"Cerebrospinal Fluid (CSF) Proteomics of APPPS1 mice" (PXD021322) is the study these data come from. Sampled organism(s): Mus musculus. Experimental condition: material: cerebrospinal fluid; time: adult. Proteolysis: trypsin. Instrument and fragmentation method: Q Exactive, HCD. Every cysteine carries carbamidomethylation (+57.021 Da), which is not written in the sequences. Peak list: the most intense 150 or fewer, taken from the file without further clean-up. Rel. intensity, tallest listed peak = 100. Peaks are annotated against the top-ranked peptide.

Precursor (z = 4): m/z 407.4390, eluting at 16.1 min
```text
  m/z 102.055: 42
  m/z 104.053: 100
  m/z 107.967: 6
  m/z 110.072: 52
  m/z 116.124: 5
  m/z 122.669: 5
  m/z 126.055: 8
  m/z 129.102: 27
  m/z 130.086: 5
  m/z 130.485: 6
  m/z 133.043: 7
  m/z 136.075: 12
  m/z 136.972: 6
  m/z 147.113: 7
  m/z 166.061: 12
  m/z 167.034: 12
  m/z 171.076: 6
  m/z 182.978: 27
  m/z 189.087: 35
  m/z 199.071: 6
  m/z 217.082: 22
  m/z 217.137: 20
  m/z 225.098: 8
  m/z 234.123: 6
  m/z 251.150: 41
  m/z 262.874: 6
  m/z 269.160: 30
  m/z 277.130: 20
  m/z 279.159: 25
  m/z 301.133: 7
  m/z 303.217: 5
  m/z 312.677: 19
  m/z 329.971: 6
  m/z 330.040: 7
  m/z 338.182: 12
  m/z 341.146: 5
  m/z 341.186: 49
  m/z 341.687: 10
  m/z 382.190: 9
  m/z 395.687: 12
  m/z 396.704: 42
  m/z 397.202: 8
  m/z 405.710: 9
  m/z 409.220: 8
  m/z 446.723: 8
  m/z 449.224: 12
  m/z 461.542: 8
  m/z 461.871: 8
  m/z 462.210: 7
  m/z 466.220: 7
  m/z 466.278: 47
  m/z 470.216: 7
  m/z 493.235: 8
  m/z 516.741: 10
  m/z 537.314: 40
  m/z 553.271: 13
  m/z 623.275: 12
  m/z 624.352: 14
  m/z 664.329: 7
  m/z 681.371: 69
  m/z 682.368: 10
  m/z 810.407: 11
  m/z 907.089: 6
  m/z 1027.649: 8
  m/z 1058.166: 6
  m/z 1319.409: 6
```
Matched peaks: 102.055 [immonium E] | 104.053 [immonium M] | 110.072 [immonium H] | 129.102 [y1-H2O] | 130.086 [y1-NH3] | 133.043 [immonium C(cam)] | 136.075 [immonium Y] | 147.113 [y1] | 171.076 [internal TS-H2O] | 189.087 [internal TS] | 199.071 [internal SE-H2O] | 217.082 [internal SE] | 217.137 [a2] | 225.098 [internal HS] | 251.150 [internal LH] | 269.160 [y4^2+] | 303.217 [y2] | 312.677 [y5^2+] | 338.182 [internal LHS] | 341.186 [y6^2+] | 341.687 [y6^2+ M+1] | 382.190 [b3] | 396.704 [y7-H2O^2+] | 397.202 [y7-H2O^2+ M+1] | 405.710 [y7^2+] | 449.224 [y8^2+] | 461.542 [y12^3+] | 466.278 [y3] | 537.314 [y4] | 623.275 [y11^2+] | 624.352 [y5] | 681.371 [y6] | 810.407 [y7]
First choice: MLHSCTSEGSAYRK (confidence 99%)
Modified residues: only the fixed ones; Chemical formula: C66H107N21O23S2; Theoretical neutral mass: 1625.7290 Da; Explained intensity: 73%; Bond coverage: 10 of 13; Protein: Hepatocyte growth factor activator serine protease (Hgfac, Q9R098); Measured neutral mass: 1625.727 Da; Stretches of unproven order: M1-L2, S4-T6